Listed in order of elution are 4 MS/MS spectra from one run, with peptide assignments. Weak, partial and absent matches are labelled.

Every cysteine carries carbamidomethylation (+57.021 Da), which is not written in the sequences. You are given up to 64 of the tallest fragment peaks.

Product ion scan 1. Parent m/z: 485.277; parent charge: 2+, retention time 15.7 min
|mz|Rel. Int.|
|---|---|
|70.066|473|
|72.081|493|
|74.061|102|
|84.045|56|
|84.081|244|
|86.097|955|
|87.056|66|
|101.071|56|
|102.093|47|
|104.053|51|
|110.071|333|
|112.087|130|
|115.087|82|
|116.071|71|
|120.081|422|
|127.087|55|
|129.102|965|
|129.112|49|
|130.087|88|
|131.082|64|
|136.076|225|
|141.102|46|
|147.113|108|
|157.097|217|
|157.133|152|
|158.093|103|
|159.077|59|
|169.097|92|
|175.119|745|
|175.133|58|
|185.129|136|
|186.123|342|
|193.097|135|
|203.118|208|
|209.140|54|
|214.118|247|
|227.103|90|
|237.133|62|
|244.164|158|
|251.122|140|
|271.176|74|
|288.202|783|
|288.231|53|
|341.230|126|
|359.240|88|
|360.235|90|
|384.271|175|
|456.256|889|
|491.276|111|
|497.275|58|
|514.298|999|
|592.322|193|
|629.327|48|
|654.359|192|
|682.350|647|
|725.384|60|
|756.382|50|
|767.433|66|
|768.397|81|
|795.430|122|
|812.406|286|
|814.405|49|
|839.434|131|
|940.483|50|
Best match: LARDPELR
Estimated confidence: leaning
Peak annotations: Imm-P = 70.066 | Imm-E-H2O = 84.045 | Imm-L/I = 86.097 | Imm-R-NH3 = 112.087 | Imm-R = 129.112 | a2 = 157.133 | y1-NH3 = 158.093 | y1 = 175.119 | b2 = 185.129 | internal-PE = 227.103 | y2-NH3 = 271.176 | y2 = 288.202 | b3 = 341.230 | b4 = 456.256 | y4-NH3 = 497.275 | y4 = 514.298 | y5 = 629.327 | a6 = 654.359 | b6 = 682.350 | y6-NH3 = 768.397 | b7 = 795.430 | y7-NH3 = 839.434
Likely co-fragmented peptide: GVGYTMGKR, 2+, precursor 484.75. Ions: b2 = 157.097 | b3 = 214.118 | y3 = 360.235 | y4 = 491.276 | y5 = 592.322 | y7 = 812.406

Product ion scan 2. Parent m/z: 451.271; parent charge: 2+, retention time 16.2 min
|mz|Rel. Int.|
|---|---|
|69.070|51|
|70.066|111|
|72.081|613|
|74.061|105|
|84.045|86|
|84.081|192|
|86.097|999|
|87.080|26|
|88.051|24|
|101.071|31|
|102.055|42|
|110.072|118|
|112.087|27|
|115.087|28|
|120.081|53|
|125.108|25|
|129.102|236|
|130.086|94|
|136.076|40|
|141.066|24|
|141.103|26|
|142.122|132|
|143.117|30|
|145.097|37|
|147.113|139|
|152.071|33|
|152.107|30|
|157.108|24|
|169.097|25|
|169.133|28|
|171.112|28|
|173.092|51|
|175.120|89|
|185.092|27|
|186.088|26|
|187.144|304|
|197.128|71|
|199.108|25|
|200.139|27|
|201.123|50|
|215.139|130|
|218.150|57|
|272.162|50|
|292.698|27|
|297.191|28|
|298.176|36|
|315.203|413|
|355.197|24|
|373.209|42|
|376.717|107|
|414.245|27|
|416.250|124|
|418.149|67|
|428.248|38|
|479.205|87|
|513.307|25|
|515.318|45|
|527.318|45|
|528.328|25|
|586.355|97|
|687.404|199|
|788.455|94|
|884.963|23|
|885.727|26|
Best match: ITTAVTPAK
Estimated confidence: confident
Theoretical neutral mass: 900.5280 Da | Cleavages seen: 8 of 8 | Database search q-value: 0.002
Peak annotations: Imm-P = 70.066 | Imm-V = 72.081 | Imm-T = 74.061 | Imm-K-NH3 = 84.081 | Imm-L/I = 86.097 | y1-H2O = 129.102 | y1-NH3 = 130.086 | internal-PA-CO = 141.103 | internal-AV-CO = 143.117 | internal-TA-CO = 145.097 | y1 = 147.113 | internal-PA = 169.097 | internal-AV = 171.112 | internal-TA = 173.092 | a2 = 187.144 | b2-H2O = 197.128 | internal-TP = 199.108 | y2-H2O = 200.139 | y2-NH3 = 201.123 | b2 = 215.139 | y2 = 218.150 | internal-TAV = 272.162 | y3-H2O = 297.191 | b3-H2O = 298.176 | y3 = 315.203 | internal-TTAV = 373.209 | y4 = 416.250 | y5 = 515.318 | y6 = 586.355 | y7 = 687.404 | y8 = 788.455

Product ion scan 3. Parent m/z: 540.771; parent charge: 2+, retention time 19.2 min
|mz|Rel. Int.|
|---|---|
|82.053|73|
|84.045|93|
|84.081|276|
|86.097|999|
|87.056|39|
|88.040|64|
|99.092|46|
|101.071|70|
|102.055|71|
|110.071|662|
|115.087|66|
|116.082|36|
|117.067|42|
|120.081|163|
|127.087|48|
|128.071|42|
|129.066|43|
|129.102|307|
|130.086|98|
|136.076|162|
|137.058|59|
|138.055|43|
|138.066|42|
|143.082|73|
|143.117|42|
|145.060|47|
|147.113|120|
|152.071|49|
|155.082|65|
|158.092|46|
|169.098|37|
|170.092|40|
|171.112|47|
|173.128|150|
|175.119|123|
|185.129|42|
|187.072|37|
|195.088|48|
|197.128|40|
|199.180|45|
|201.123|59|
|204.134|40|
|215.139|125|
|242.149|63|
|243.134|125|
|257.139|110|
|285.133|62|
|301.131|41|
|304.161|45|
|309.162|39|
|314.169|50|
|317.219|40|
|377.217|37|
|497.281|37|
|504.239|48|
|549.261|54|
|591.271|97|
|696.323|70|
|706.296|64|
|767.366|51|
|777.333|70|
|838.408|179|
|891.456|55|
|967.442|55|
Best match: IEAAFGDTTR
Estimated confidence: fairly confident
Theoretical neutral mass: 1079.5247 Da | Cleavages seen: 7 of 9 | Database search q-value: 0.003
Peak annotations: Imm-E-H2O = 84.045 | Imm-L/I = 86.097 | Imm-D = 88.040 | Imm-E = 102.055 | Imm-F = 120.081 | y1-NH3 = 158.092 | y1 = 175.119 | a2 = 215.139 | b2 = 243.134 | b3 = 314.169 | y3 = 377.217 | y5 = 549.261 | y6 = 696.323 | y7 = 767.366 | y8 = 838.408 | y9 = 967.442

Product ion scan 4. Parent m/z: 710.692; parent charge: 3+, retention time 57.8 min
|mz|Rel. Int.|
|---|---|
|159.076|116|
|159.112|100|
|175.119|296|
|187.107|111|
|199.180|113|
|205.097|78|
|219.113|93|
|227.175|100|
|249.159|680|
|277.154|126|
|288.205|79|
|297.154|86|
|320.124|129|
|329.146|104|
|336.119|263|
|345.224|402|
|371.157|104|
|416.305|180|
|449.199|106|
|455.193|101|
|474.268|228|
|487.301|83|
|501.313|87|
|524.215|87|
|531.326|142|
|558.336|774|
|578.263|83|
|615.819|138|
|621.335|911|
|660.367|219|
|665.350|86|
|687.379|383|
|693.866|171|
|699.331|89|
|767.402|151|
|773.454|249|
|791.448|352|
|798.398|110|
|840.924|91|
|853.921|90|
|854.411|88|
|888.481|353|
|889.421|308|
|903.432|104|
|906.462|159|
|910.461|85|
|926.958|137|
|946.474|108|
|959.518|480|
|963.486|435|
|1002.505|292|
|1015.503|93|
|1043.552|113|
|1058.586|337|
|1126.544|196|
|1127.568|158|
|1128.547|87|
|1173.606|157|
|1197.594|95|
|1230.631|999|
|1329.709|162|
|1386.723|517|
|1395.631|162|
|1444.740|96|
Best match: none found

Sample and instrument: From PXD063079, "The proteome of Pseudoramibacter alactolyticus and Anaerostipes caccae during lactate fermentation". Species listed for the study: Anaerostipes caccae and Pseudoramibacter alactolyticus. Sample details: material: cells; time: mid-exponential phase. Cleaved with trypsin. Instrument: Q Exactive, HCD.